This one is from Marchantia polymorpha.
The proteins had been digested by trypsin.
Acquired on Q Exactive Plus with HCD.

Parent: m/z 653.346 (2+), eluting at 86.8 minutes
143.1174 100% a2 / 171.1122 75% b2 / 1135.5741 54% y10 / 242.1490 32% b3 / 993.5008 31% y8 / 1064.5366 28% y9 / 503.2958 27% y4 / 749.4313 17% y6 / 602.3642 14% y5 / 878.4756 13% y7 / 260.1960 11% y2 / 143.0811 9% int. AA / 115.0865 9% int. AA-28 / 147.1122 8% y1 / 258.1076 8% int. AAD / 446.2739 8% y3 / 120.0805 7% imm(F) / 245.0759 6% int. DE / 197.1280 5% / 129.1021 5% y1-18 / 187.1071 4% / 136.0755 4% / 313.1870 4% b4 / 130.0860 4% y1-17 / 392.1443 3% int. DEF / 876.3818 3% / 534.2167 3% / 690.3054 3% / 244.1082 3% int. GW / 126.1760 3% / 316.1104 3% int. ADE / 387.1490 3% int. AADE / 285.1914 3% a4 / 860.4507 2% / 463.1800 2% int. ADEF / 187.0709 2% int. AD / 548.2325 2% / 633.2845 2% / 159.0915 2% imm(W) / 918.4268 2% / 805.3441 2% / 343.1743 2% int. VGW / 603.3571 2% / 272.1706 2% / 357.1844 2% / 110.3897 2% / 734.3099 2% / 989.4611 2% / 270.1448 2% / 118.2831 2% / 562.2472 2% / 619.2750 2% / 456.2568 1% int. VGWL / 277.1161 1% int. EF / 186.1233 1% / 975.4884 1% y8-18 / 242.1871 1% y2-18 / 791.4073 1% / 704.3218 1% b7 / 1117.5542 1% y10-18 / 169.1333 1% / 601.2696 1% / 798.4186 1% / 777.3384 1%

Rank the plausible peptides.
AVAADEFVGWLK 99%

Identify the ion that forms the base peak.
What appears at m/z 143.1174 is a2, namely the first 2 residues (AV), charge 1+, minus CO.

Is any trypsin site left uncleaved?
It has none.

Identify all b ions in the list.
b2, b3, b4 and b7.

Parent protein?
SET domain-containing protein (AXG93_1772s1060, A0A176WHQ7), residues 272 to 283 (not unique: other genes encoding it, 1).